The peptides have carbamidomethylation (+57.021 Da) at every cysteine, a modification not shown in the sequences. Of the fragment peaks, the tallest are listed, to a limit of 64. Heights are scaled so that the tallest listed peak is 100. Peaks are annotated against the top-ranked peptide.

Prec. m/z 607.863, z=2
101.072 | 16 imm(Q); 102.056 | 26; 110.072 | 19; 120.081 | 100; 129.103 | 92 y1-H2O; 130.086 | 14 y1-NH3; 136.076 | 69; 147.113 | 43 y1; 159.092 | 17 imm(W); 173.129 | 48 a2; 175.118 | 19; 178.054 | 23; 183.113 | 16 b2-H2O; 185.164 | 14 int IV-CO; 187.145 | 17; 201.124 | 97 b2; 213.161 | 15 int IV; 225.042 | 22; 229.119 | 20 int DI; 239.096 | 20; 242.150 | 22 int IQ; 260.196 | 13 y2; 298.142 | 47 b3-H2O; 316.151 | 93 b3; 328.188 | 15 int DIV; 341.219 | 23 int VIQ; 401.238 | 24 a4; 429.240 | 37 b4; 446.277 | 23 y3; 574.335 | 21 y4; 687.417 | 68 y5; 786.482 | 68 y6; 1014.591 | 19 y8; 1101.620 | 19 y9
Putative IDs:
1. LSDIVIQWLK (0.99)
Modified residues: none | Share of listed intensity explained: 74% | Source protein: V-set domain-containing T-cell activation inhibitor 1 (VTCN1, Q7Z7D3)

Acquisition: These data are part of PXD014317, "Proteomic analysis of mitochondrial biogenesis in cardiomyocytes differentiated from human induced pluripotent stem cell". Species in the dataset: Homo sapiens and Mus musculus. Protease for the digest: trypsin. The peptides were measured on Q Exactive.